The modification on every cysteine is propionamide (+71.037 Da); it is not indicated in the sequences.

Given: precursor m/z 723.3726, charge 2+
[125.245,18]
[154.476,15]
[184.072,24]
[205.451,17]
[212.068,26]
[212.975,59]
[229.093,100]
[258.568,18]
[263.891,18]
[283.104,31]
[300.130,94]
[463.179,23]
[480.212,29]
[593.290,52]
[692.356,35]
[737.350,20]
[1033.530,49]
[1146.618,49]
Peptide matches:
#1 NNALNQVVLW(+31.99)DK	highly likely
Modified residues: dioxidation on W10
Molecular formula: C63H100N18O21
Monoisotopic mass: 1444.7310 Da
Mass error: -0.3 ppm
Share of listed intensity explained: 75%
From protein: Signal peptidase complex subunit 3 (SPCS3, Q3SZU5)
Protein's organism: Bos taurus
Peak labels: y3 +W(+31.99)DK at 480.212; y4 +L at 593.290; y5 +V at 692.356; y8 +NQV at 1033.530; y9 +L at 1146.618; b2 +NN at 229.093; b3 +A at 300.130; y3-NH3 at 463.179; b2-NH3 at 212.068; b3-NH3 at 283.104; b7-NH3 at 737.350

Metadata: Organism: Bos taurus. Recorded for this sample: strain: German Holstein; material: kidney cortex and medulla; medium: total mixed ration, 15% crude protein. The peptides come from proteins digested with trypsin. Tandem mass spectra were obtained on Q Exactive HF.